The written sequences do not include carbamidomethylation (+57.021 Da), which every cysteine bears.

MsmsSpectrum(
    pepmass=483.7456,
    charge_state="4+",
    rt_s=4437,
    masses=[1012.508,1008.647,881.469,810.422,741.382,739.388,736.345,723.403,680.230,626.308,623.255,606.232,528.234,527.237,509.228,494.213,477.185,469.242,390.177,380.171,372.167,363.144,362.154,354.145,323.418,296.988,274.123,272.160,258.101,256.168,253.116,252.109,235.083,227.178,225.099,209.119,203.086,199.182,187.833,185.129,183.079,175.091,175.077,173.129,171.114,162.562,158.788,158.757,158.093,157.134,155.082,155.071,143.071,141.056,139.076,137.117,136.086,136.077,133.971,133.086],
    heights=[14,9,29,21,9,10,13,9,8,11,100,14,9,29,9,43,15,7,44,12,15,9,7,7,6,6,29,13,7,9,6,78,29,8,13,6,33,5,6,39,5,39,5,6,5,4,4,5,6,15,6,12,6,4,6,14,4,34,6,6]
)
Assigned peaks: 253.12 is y2, 390.18 is y3, 527.24 is y4, 626.31 is y5, 739.39 is y6, 810.42 is y7, 881.47 is y8, 1012.51 is y9, 252.11 is b2, 380.17 is b3, 494.21 is b4, 623.26 is b5, 736.35 is b6, 372.17 is y3-H2O, 509.23 is y4-H2O, 235.08 is b2-NH3, 362.15 is b3-H2O, 363.14 is b3-NH3, 477.19 is b4-NH3, 606.23 is b5-NH3, 157.13 is IA-CO internal, 175.09 is AM-CO internal, 185.13 is IA internal, 199.18 is II-CO internal, 203.09 is AM internal, 225.10 is HS internal, 227.18 is II internal, 256.17 is AAL internal, 274.12 is AMA internal
Possible identities:
1. NHQNEIIAMAALVHHSF | 0.99
Modifications: none
Formula: C85H130N26O24S
Calculated mass: 1930.9472 Da
Backbone bonds with an ion: 13 of 16
From protein: DNA polymerase alpha catalytic subunit (POLA1, P09884)
Protein positions: 552-568
Measured neutral mass: 1930.953 Da

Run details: The sample derives from Homo sapiens. The sample: material: cultured colon cancer cells; method: Q Exactive LC-MS/MS. Fragmentation was carried out by HCD.